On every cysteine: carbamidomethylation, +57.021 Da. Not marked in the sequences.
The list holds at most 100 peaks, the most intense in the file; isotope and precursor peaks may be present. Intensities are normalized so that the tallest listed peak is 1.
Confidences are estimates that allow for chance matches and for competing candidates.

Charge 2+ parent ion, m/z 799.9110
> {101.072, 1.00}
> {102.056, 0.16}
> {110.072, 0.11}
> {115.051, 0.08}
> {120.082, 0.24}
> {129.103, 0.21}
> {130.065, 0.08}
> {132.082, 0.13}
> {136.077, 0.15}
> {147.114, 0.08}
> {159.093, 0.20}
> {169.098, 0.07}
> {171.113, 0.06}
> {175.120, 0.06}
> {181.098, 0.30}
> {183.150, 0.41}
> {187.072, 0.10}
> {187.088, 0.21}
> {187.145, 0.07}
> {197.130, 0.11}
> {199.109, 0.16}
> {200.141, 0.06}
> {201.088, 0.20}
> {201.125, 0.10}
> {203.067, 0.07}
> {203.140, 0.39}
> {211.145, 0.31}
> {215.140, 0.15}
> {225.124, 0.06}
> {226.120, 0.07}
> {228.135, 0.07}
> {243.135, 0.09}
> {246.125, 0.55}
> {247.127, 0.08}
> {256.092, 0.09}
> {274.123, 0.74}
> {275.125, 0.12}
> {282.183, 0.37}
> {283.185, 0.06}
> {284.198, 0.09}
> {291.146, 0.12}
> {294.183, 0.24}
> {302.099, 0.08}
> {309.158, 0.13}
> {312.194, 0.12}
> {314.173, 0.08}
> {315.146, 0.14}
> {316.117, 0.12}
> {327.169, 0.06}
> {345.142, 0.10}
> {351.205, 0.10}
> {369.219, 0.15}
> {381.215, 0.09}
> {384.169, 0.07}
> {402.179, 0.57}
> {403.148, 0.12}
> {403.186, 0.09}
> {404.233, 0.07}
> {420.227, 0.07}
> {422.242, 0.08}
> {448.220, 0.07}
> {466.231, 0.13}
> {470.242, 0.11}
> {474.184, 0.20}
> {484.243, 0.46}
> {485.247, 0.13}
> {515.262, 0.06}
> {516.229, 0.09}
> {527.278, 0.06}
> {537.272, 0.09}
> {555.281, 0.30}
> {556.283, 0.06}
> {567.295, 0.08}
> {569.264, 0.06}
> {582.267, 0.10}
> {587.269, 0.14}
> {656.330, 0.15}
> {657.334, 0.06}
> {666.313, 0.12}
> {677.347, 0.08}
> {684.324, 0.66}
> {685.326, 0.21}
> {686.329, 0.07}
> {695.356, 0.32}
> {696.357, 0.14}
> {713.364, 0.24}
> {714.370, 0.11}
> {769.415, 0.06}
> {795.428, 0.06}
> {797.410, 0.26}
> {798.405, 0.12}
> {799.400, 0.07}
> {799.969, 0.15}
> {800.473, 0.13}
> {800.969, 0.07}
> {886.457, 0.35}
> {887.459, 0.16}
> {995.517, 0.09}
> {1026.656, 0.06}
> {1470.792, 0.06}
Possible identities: {"SWQPTIPIASDAELA": "fairly high, 85%"}
Modified residues: none; Elemental formula: C72H111N17O24; Calculated monoisotopic mass: 1597.7988 Da; Precursor mass error: +5.4 ppm; Matched intensity: 49%; Backbone bonds with an ion: 4 of 14; Protein match: Hgt2p (HGT2, Q59VZ0); Precursor neutral mass: 1597.807 Da
Peak identities: 101.072 [immonium Q] | 102.056 [immonium E] | 159.093 [immonium W] | 203.140 [y2] | 246.125 [a2] | 247.127 [a2 isotope] | 274.123 [b2] | 275.125 [b2 isotope] | 282.183 [PIA internal] | 283.185 [PIA internal isotope] | 294.183 [PTI-H2O internal] | 309.158 [QPT-H2O internal] | 312.194 [PTI internal] | 314.173 [y3-H2O] | 316.117 [DAE internal] | 327.169 [QPT internal] | 345.142 [ASDA internal] | 384.169 [b3-H2O] | 402.179 [b3] | 403.148 [SDAE internal] | 403.186 [b3 isotope] | 484.243 [PIASD internal] | 485.247 [PIASD internal isotope] | 555.281 [PIASDA internal] | 556.283 [PIASDA internal isotope] | 582.267 [b5-H2O] | 587.269 [y6-H2O] | 695.356 [b6-H2O] | 696.357 [b6-H2O isotope] | 713.364 [b6] | 714.370 [b6 isotope] | 886.457 [y9] | 887.459 [y9 isotope]

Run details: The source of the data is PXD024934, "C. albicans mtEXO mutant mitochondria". Organism(s): Candida albicans. Experimental condition: material: isolated mitochondria; extract: FASP trypsin digest. Digested with trypsin. Spectra were acquired by HCD fragmentation; the instrument was LTQ Orbitrap Elite.